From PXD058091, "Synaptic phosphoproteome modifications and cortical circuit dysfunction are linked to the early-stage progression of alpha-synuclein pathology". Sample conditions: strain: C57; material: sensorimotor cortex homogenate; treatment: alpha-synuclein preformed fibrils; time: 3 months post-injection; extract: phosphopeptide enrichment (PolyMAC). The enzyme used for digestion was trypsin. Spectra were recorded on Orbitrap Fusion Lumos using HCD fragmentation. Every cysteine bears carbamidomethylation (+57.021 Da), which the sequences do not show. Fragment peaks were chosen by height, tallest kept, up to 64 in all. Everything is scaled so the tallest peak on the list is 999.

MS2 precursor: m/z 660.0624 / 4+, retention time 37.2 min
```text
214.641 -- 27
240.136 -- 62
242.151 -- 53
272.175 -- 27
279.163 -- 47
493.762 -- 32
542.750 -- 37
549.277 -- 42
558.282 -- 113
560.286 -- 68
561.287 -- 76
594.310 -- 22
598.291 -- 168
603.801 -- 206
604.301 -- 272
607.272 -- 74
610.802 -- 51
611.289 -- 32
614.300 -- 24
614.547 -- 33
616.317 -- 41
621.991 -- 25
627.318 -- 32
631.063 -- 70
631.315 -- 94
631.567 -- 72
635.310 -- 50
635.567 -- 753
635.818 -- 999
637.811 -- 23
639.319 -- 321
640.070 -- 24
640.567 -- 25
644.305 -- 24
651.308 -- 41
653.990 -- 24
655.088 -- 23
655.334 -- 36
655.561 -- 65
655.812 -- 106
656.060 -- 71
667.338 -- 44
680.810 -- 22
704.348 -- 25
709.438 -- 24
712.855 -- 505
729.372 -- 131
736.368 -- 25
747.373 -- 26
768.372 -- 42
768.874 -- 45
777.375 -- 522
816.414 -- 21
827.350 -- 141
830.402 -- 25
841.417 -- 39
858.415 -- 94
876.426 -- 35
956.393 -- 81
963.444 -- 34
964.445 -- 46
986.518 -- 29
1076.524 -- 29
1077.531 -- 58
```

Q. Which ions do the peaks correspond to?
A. 635.818 = prec-H3PO4++++ isotope, 635.567 = prec-H3PO4++++, 777.375 = y13++, 712.855 = y12++, 639.319 = y11++, 604.301 = y15+++, 603.801 = y10++, 827.350 = b6, 729.372 = b6-H3PO4, 558.282 = b9-H3PO4++, 655.812 = prec-NH3++++, 858.415 = b7-H3PO4, 956.393 = b7, 561.287 = y14+++, 607.272 = b9++, 656.060 = prec-NH3++++ isotope, 560.286 = y9++, 655.561 = prec-H2O++++, 242.151 = b2, 279.163 = y4++, 768.874 = y13-NH3++, 667.338 = b11-H3PO4++, 768.372 = y13-H2O++, 841.417 = y14++, 542.750 = b8++, 493.762 = b8-H3PO4++, 986.518 = b8-H3PO4, 272.175 = y2, 214.641 = y3++, 704.348 = y12-NH3++, 680.810 = b10++, 816.414 = y6-NH3

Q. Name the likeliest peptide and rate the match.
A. LQRS[Phospho]FDEKEFASGQTFEERPR
Match probability: 0.99
Other contenders: none found

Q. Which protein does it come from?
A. Leucine zipper putative tumor suppressor 1 (Lzts1, P60853), residues 280 to 300.